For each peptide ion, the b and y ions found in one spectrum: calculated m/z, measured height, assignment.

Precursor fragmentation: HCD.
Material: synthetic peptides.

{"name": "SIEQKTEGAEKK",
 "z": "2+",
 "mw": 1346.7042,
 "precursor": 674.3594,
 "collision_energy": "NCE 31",
 "x": [147.1128, 201.1234, 275.2078, 509.7800, 532.3090, 574.3013, 661.3515, 762.3992, 890.4942, 1018.5527, 1073.5110, 1147.5953],
 "height": [0.52, 0.79, 0.53, 0.33, 0.65, 0.63, 0.35, 1.00, 0.54, 0.39, 0.40, 0.53],
 "ann": ["y1+", "b2+", "y2+", "y9++", "y5+", "y10++", "y6+", "y7+", "y8+", "y9+", "b10+", "y10+"]}

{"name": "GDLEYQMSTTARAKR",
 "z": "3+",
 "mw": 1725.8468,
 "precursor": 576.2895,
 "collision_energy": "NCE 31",
 "x": [173.0557, 175.1190, 286.1397, 402.2459, 415.1823, 445.7620, 511.2822, 575.3115, 578.2457, 656.8431, 721.3644, 777.9065],
 "height": [0.03, 0.06, 0.10, 0.02, 0.05, 0.10, 0.22, 0.39, 0.01, 1.00, 0.53, 0.09],
 "ann": ["b2+", "y1+", "b3+", "y7++", "b4+", "y8++", "y9++", "y10++", "b5+", "y11++", "y12++", "y13++"]}

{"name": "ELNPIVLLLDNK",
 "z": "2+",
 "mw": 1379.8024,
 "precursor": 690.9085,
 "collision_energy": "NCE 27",
 "x": [147.1128, 243.1339, 261.1557, 357.1768, 376.1827, 454.2296, 489.2667, 512.8237, 567.3137, 569.8452, 602.3508, 666.3821, 715.4349, 779.4662, 814.5033, 892.5502, 927.5873, 1024.6401, 1138.6830],
 "height": [0.01, 0.22, 0.11, 0.18, 0.12, 0.02, 0.18, 0.40, 0.03, 0.23, 0.23, 0.03, 0.45, 0.03, 0.44, 0.02, 0.10, 1.00, 0.27],
 "ann": ["y1+", "b2+", "y2+", "b3+", "y3+", "b4+", "y4+", "y9++", "b5+", "y10++", "y5+", "b6+", "y6+", "b7+", "y7+", "b8+", "y8+", "y9+", "y10+"]}

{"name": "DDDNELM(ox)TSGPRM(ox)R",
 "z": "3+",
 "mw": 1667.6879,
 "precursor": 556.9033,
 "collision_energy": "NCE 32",
 "x": [175.1190, 231.0612, 288.1577, 316.6685, 346.0881, 360.1845, 410.7083, 460.1310, 484.2260, 540.7681, 589.1736, 605.2894, 662.3109, 719.8243, 777.3378],
 "height": [0.06, 0.58, 0.02, 0.10, 0.20, 0.14, 0.31, 0.07, 0.67, 1.00, 0.12, 0.45, 0.45, 0.53, 0.04],
 "ann": ["y1+", "b2+", "y4++", "y5++", "b3+", "y6++", "y7++", "b4+", "y8++", "y9++", "b5+", "y10++", "y11++", "y12++", "y13++"]}

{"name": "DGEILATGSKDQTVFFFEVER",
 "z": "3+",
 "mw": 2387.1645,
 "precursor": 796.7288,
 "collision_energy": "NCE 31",
 "x": [173.0557, 175.1190, 302.0983, 304.1616, 340.1741, 403.2299, 415.1823, 528.2664, 532.2725, 599.3035, 658.8201, 679.3409, 700.3512, 772.8908, 816.4069, 826.4094, 844.9175, 895.4414, 930.9600, 973.4778, 987.5020, 1044.0441, 1072.5463, 1173.5939, 1301.6525, 1316.6328, 1416.6794],
 "height": [0.18, 0.26, 1.00, 0.05, 0.05, 0.14, 0.40, 0.13, 0.20, 0.15, 0.12, 0.58, 0.14, 0.10, 0.05, 0.66, 0.13, 0.31, 0.40, 0.94, 0.38, 0.06, 0.27, 0.21, 0.16, 0.06, 0.17],
 "ann": ["b2+", "y1+", "b3+", "y2+", "y5++", "y3+", "b4+", "b5+", "y4+", "b6+", "b13++", "y5+", "b7+", "y12++", "y13++", "y6+", "y14++", "y15++", "y16++", "y7+", "y17++", "y18++", "y8+", "y9+", "y10+", "b13+", "y11+"]}

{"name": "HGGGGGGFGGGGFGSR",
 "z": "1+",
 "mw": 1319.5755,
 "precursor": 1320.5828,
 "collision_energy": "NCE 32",
 "x": [175.1190, 195.0876, 366.1520, 423.1735, 466.2408, 480.1950, 580.2838, 627.2634, 684.2849, 694.3267, 741.3063, 798.3278, 855.3492, 898.4166, 955.4380, 1002.4177, 1012.4595, 1059.4391, 1069.4810, 1126.5024, 1146.4712, 1183.5239],
 "height": [0.39, 0.20, 0.27, 0.39, 0.31, 0.34, 0.37, 0.71, 0.60, 0.39, 0.44, 0.52, 0.44, 0.28, 0.43, 0.85, 0.25, 0.68, 0.34, 0.51, 1.00, 0.31],
 "ann": ["y1+", "b2+", "b5+", "b6+", "y4+", "b7+", "y6+", "b8+", "b9+", "y8+", "b10+", "b11+", "b12+", "y10+", "y11+", "b13+", "y12+", "b14+", "y13+", "y14+", "b15+", "y15+"]}

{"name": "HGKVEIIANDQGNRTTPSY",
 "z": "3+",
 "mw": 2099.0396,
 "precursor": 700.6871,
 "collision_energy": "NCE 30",
 "x": [182.0812, 195.0876, 269.1132, 323.1826, 332.6925, 366.1660, 389.2345, 422.2510, 424.7531, 467.2137, 481.7745, 512.2463, 539.2880, 551.2936, 603.3173, 664.3777, 724.3624, 766.9000, 777.4617, 817.4239, 838.4053, 848.4988, 867.9478, 895.4268, 959.9901, 1023.4854, 1077.5687, 1138.5123, 1252.5553, 1323.5924],
 "height": [0.18, 0.10, 0.16, 0.07, 0.11, 1.00, 0.11, 0.07, 0.06, 0.05, 0.03, 0.01, 0.15, 0.12, 0.03, 0.21, 0.03, 0.05, 0.15, 0.07, 0.06, 0.09, 0.49, 0.25, 0.06, 0.10, 0.04, 0.08, 0.10, 0.07],
 "ann": ["y1+", "b2+", "y2+", "b3+", "b6++", "y3+", "b7++", "b4+", "b8++", "y4+", "b9++", "y9++", "b10++", "b5+", "b11++", "b6+", "y6+", "b14++", "b7+", "b15++", "y7+", "b8+", "b16++", "y8+", "b18++", "y9+", "b10+", "y10+", "y11+", "y12+"]}

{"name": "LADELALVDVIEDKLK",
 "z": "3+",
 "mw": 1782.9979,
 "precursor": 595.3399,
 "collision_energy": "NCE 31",
 "x": [147.1128, 185.1284, 260.1969, 300.1554, 373.2263, 388.2918, 422.7606, 429.1980, 480.2740, 503.3188, 529.8082, 542.2820, 586.3503, 613.3192, 621.8688, 632.3614, 678.4109, 726.4033, 742.9321, 745.4454, 800.4456, 825.4716, 835.9642, 844.5139, 940.4986, 959.5408, 1058.6093, 1171.6932, 1242.7303],
 "height": [0.22, 0.58, 0.12, 0.17, 0.07, 0.11, 0.07, 0.69, 0.09, 0.19, 0.16, 0.31, 0.32, 0.31, 0.46, 0.37, 0.40, 0.15, 0.15, 0.56, 0.80, 0.05, 0.48, 0.27, 0.05, 1.00, 0.67, 0.32, 0.25],
 "ann": ["y1+", "b2+", "y2+", "b3+", "y6++", "y3+", "y7++", "b4+", "y8++", "y4+", "y9++", "b5+", "y10++", "b6+", "y11++", "y5+", "y12++", "b7+", "y13++", "y6+", "y14++", "b8+", "y15++", "y7+", "b9+", "y8+", "y9+", "y10+", "y11+"]}

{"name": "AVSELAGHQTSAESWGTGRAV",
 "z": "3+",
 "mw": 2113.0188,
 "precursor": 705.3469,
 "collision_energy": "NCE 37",
 "x": [118.0863, 171.1128, 189.1234, 258.1448, 345.2245, 383.1981, 387.1874, 402.2459, 500.2715, 503.2936, 560.3151, 743.8553, 746.3944, 765.3890, 772.3660, 806.3735, 807.8846, 833.4265, 864.4266, 893.4476, 962.4690, 963.4587, 972.4639, 994.4952, 1033.5061, 1081.5272, 1120.5382, 1152.5643, 1221.5858, 1281.6069, 1349.6444, 1543.7249],
 "height": [0.02, 0.33, 0.03, 0.07, 0.02, 0.02, 0.04, 0.13, 0.02, 0.20, 1.00, 0.08, 0.31, 0.06, 0.04, 0.03, 0.02, 0.38, 0.04, 0.08, 0.12, 0.08, 0.08, 0.04, 0.10, 0.02, 0.13, 0.04, 0.15, 0.03, 0.11, 0.01],
 "ann": ["y1+", "b2+", "y2+", "b3+", "y3+", "b8++", "b4+", "y4+", "b5+", "y5+", "y6+", "y14++", "y7+", "b8+", "y15++", "b16++", "y16++", "y8+", "y17++", "b9+", "y9+", "b19++", "y19++", "b10+", "y10+", "b11+", "y11+", "b12+", "y12+", "b13+", "y13+", "y15+"]}

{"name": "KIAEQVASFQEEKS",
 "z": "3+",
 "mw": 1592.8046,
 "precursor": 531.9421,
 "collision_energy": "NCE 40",
 "x": [106.0499, 221.6366, 234.1448, 242.1863, 285.6659, 313.2234, 335.2001, 363.1874, 384.1821, 442.2660, 492.2300, 570.3246, 620.2886, 669.3930, 740.4301, 767.3570, 827.4622, 854.3890, 925.4261],
 "height": [0.11, 0.02, 0.49, 0.11, 0.13, 0.16, 0.02, 0.20, 0.04, 0.33, 0.33, 1.00, 0.22, 0.49, 0.09, 0.16, 0.07, 0.29, 0.13],
 "ann": ["y1+", "b4++", "y2+", "b2+", "b5++", "b3+", "b6++", "y3+", "y6++", "b4+", "y4+", "b5+", "y5+", "b6+", "b7+", "y6+", "b8+", "y7+", "y8+"]}

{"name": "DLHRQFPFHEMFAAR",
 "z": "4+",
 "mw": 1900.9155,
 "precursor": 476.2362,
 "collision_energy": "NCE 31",
 "x": [175.1190, 229.1183, 232.6344, 246.1561, 261.6428, 317.1932, 325.6721, 366.1772, 369.1798, 393.5333, 399.2063, 431.2054, 436.5475, 447.7327, 464.2616, 504.7396, 512.9225, 521.2668, 522.2783, 552.9295, 553.2660, 558.6088, 589.7963, 595.3021, 596.3035, 626.8002, 650.3369, 654.3176, 719.8379, 724.3447, 797.4053, 861.4036, 1008.4720, 1041.5265, 1105.5248],
 "height": [0.21, 0.05, 0.07, 0.16, 0.07, 0.45, 0.17, 0.07, 0.01, 0.17, 0.29, 0.34, 0.33, 0.23, 1.00, 0.08, 0.17, 0.30, 0.11, 0.17, 0.36, 0.93, 0.26, 0.74, 0.29, 0.05, 0.08, 0.22, 0.08, 0.57, 0.15, 0.13, 0.02, 0.18, 0.01],
 "ann": ["y1+", "b2+", "y4++", "y2+", "b4++", "y3+", "b5++", "b3+", "y9+++", "b9+++", "b6++", "y7++", "b10+++", "b7++", "y4+", "y8++", "y12+++", "b8++", "b4+", "b13+++", "y9++", "y13+++", "b9++", "y5+", "y14+++", "y10++", "b5+", "b10++", "b11++", "y6+", "b6+", "y7+", "y8+", "b8+", "y9+"]}

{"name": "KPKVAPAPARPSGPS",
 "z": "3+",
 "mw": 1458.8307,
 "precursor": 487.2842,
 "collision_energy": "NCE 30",
 "x": [106.0499, 203.1026, 226.1550, 260.1241, 311.2078, 346.7263, 354.2500, 384.7036, 395.2527, 444.2089, 453.3184, 468.7485, 508.8218, 524.3555, 600.3100, 600.8642, 629.3749, 666.3751, 671.3471, 692.4454, 768.3999, 839.4370, 936.4897],
 "height": [0.01, 0.17, 0.07, 0.02, 0.18, 0.44, 0.01, 0.87, 0.04, 0.06, 0.03, 0.04, 0.05, 0.19, 0.08, 0.03, 0.59, 0.04, 0.22, 0.34, 1.00, 0.09, 0.05],
 "ann": ["y1+", "y2+", "b2+", "y3+", "b6++", "b7++", "b3+", "y8++", "b8++", "y5+", "b4+", "y10++", "b10++", "b5+", "y6+", "b12++", "b13++", "y14++", "y7+", "b7+", "y8+", "y9+", "y10+"]}

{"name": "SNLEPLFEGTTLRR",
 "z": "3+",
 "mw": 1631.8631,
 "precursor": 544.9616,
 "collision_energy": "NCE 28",
 "x": [175.1190, 202.0822, 315.1663, 444.2089, 490.2696, 546.8116, 595.3380, 659.8593, 716.4014, 773.4229],
 "height": [0.01, 0.18, 0.06, 0.02, 0.02, 0.02, 1.00, 0.26, 0.33, 0.01],
 "ann": ["y1+", "b2+", "b3+", "b4+", "y8++", "y9++", "y10++", "y11++", "y12++", "y13++"]}

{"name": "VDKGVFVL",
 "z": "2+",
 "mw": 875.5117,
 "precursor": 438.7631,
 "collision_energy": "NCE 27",
 "x": [132.1019, 215.1026, 231.1703, 323.6816, 343.1976, 373.2158, 378.2387, 400.2191, 499.2875, 646.3559, 662.4236, 745.4243, 777.4505],
 "height": [0.79, 0.04, 0.18, 0.07, 0.03, 0.06, 0.02, 0.03, 0.15, 1.00, 0.10, 0.71, 0.16],
 "ann": ["y1+", "b2+", "y2+", "b6++", "b3+", "b7++", "y3+", "b4+", "b5+", "b6+", "y6+", "b7+", "y7+"]}